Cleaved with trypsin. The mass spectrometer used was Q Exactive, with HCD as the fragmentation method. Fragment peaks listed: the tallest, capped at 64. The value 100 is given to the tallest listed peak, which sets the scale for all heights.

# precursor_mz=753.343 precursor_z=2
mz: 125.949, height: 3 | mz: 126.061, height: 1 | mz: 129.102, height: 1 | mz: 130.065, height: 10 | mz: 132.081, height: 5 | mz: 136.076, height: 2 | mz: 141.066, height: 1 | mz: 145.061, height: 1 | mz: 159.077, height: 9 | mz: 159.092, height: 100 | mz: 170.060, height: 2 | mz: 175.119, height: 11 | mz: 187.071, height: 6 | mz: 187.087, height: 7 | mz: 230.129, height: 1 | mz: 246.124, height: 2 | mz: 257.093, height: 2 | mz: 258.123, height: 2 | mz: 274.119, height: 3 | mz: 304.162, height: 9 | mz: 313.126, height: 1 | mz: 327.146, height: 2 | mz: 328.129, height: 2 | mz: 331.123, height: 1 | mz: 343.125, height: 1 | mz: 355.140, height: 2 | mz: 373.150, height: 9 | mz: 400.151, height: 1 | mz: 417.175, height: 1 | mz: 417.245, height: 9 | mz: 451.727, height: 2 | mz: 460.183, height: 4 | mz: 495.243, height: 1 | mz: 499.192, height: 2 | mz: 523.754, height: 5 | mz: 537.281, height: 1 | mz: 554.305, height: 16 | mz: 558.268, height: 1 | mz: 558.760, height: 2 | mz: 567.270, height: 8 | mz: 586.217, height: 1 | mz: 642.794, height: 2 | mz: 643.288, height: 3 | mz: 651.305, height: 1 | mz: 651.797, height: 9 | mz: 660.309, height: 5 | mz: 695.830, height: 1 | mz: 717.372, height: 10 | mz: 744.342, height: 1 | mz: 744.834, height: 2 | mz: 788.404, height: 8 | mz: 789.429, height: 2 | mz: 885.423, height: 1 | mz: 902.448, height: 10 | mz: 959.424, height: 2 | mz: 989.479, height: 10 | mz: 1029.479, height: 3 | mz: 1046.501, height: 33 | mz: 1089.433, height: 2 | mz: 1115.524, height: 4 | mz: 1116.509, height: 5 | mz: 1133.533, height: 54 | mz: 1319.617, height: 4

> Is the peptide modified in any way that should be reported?
Nope.

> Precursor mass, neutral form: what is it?
(m/z − 1.00728) × 2 = 1504.671 Da.

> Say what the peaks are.
136.076: Y immonium, 145.061: internal SG, 159.077: a2, 159.092: W immonium, 175.119: y1, 187.071: b2, 230.129: internal AW-CO, 246.124: internal WS-CO, 258.123: internal AW, 274.119: internal WS, 304.162: y2, 355.140: b3-H2O, 373.150: b3, 417.245: y3, 451.727: y7^2, 460.183: b4, 495.243: y8^2, 499.192: b5-H2O, 523.754: y9^2, 537.281: y4-NH3, 554.305: y4, 558.268: y10-H2O^2, 558.760: y10-NH3^2, 567.270: y10^2, 651.305: y11-H2O^2, 651.797: y11-NH3^2, 660.309: y11^2, 695.830: y12^2, 717.372: y5, 744.342: precursor-H2O^2, 744.834: precursor-NH3^2, 788.404: y6, 885.423: y7-NH3, 902.448: y7, 989.479: y8, 1029.479: y9-NH3, 1046.501: y9, 1089.433: b10, 1115.524: y10-H2O, 1116.509: y10-NH3, 1133.533: y10, 1319.617: y11

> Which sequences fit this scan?
DAWSGSNAYHIER (0.99)

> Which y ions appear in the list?
y1, y2, y3, y4, y5, y6, y7, y8, y9, y10, y11 and y12.

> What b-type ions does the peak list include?
b2, b3, b4 and b10.

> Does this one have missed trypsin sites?
None.